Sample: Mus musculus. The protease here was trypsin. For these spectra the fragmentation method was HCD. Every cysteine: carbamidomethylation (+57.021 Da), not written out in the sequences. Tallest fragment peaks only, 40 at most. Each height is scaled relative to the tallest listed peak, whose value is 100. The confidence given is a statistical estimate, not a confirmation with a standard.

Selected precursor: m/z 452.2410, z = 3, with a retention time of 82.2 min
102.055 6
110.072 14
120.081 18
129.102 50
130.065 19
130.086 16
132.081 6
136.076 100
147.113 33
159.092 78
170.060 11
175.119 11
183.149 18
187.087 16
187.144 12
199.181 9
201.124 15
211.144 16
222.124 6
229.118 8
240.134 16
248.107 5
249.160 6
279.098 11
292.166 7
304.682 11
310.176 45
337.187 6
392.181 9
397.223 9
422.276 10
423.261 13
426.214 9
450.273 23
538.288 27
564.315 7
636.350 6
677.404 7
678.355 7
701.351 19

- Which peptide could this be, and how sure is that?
  1) EKPLWYDIYK (prob. 0.99)

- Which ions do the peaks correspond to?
  a1 102.06; y1-H2O 129.10; y1-NH3 130.09; Imm-Y 136.08; y1 147.11; Imm-W 159.09; internal PL-CO 183.15; internal DI-CO 201.12; internal PL 211.14; internal DI 229.12; b2-H2O 240.13; internal YD 279.10; y2-H2O 292.17; y2 310.18; b3-H2O 337.19; internal YDI 392.18; internal PLW 397.22; y3 423.26; b4-H2O 450.27; y4 538.29; b5-H2O 636.35; y5 701.35

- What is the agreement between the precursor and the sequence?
  By calculation the m/z is 452.2396, which means an error of +3.2 ppm.

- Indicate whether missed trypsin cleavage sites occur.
  The peptide contains none.

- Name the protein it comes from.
  Small ribosomal subunit protein mS23 (Mrps23, Q8VE22), residues 27 to 36.